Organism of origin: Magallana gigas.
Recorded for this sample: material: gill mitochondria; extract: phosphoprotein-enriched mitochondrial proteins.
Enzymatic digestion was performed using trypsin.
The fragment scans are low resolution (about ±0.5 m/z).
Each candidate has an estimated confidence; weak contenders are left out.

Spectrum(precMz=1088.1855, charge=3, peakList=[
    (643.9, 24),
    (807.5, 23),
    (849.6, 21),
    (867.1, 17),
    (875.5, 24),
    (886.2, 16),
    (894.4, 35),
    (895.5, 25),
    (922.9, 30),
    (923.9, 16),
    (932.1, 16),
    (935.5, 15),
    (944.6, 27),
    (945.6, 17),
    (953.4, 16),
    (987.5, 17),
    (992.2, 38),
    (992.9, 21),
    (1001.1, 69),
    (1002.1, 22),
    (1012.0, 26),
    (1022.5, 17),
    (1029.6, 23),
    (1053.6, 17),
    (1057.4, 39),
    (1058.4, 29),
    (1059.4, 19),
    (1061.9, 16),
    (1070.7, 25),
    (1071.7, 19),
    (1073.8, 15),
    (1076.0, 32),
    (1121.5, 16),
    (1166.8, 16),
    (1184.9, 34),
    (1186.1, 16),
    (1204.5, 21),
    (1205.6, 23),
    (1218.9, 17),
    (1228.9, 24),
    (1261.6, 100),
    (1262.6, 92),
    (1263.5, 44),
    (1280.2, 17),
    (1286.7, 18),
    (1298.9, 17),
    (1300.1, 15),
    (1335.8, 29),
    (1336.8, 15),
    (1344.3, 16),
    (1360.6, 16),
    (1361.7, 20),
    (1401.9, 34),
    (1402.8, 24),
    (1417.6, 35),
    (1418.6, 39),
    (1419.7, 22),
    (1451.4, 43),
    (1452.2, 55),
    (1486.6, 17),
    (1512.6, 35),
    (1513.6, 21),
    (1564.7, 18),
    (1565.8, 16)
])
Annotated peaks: 807.5 y7, 894.4 y8 +S, 1057.4 y9 +Y, 1204.5 y10 +F, 1261.6 y11 +G, 1360.6 y12 +V, 1417.6 y13 +G, 1564.7 y14 +F, 875.5 y16^2 +GQ, 932.1 y17^2 +I, 953.4 b9, 643.9 b12^2 +MSD, 1512.6 b14 +LI, 849.6 b16^2 +GQ, 1001.1 b19^2 +FGV, 1029.6 b20^2 +G, 1184.9 b22^2 +FY, 1401.9 b26^2, 1451.4 b27^2 +V, 1486.6 b28^2 +A, 922.9 b17^2 or y17-H2O^2, 895.5 y8 M+1, 1058.4 y9 M+1, 1262.6 y11 M+1, 1513.6 b14 M+1, 1565.8 y14 M+1
Candidate peptides: {"LGEAHSQTEMSDLIGQFGVGFYSSFLVADR via the M+1 peak": "strong"}
Mods: none | Matched intensity: 51% | Neutral mass: 3261.535 Da (M+1 peak) | Order not shown by the fragments: L1-E9, M10-D12, G15-Q16, S24-L26, D29-R30